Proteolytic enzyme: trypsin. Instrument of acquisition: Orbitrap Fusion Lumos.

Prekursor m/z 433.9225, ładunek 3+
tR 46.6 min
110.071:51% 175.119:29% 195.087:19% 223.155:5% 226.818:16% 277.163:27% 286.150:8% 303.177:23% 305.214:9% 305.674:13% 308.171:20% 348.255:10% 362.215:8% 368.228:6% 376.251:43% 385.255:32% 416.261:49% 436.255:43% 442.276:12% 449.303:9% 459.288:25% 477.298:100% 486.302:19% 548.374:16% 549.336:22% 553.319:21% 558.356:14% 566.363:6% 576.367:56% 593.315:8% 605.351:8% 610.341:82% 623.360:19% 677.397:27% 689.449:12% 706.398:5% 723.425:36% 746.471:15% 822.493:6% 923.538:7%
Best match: [+304.2071]-MLQHTPIR
Assignment confidence: 99%
Modifications: a TMTpro tag on the N-terminus; Formula: C51[13C]7H99N15[15N]2O14S; Monoisotopic mass: 1298.7454 Da; Error: +0.2 ppm; Intensity explained: 31%; Cleavages seen: 6 of 7; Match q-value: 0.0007; Residues the ladder does not order: P6-I7
Peak annotations:
175.12: y1
385.26: y3
486.30: y4
623.36: y5
436.26: b1
549.34: b2
677.40: b3
368.23: y3-NH3
605.35: y5-H2O
303.18: y5-H2O++
110.07: Imm-H
305.21: cleaved tag
Probably co-isolated: [+304.2071]-ATVLGHIQR (3+, m/z 433.60): y3 416.26, b2 477.30, y4 553.32, b3 576.37, y5 610.34, b4 689.45, y6 723.43, b5 746.47, y7 822.49, y8 923.54